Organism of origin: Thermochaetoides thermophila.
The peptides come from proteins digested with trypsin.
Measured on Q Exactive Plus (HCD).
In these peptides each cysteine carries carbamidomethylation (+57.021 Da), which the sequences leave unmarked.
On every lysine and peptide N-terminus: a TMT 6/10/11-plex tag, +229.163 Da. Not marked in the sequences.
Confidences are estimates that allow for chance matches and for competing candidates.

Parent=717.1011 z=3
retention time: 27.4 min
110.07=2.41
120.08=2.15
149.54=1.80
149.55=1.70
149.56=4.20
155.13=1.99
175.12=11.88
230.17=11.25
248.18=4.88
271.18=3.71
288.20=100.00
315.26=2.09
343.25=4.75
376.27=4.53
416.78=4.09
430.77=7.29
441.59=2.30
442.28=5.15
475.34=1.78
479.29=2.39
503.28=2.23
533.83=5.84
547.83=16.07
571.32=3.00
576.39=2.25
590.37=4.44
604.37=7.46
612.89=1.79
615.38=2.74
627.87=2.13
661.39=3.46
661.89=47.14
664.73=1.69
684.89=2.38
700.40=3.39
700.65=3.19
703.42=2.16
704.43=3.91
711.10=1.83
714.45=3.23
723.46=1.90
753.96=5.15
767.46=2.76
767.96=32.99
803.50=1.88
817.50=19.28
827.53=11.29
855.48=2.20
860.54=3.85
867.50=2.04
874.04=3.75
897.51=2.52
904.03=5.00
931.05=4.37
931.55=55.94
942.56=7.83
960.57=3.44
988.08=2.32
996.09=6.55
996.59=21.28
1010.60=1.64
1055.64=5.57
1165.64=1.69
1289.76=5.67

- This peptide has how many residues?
  The peptide is 14 residues long.

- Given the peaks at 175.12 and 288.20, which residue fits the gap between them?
  Taking the difference yields 113.08, in agreement with leucine or isoleucine (L/I), residue mass 113.08.

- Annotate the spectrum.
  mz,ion
175.12,y1
288.20,y2
615.38,y5
714.45,y6
827.53,y7
942.56,y8
1055.64,y9
1289.76,y11
904.03,y13^2+
343.25,b1
503.28,b2
860.54,b3
430.77,b3^2+
547.83,b5^2+
604.37,b6^2+
661.89,b7^2+
767.96,b9^2+
817.50,b10^2+
874.04,b11^2+
931.55,b12^2+
271.18,y2-NH3
315.26,a1
711.10,precursor-H2O^3+
110.07,immonium H
230.17,whole tag

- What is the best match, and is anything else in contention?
  LCKPHLDLVVIDLR
Probability correct: 0.99
Could also be: none in contention

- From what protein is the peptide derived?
  Rhodanese domain-containing protein (CTHT_0072010, G0SFT0, Chaetomium thermophilum), residues 58 to 71.

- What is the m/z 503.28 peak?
  The ion b2 accounts for m/z 503.28: the first 2 residues (LC), charge 1+.

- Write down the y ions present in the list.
  y1, y2, y5, y6, y7, y8, y9, y11 and y13.

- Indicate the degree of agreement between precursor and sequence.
  The calculated value is m/z 717.1026, and the resulting error is -2.0 ppm.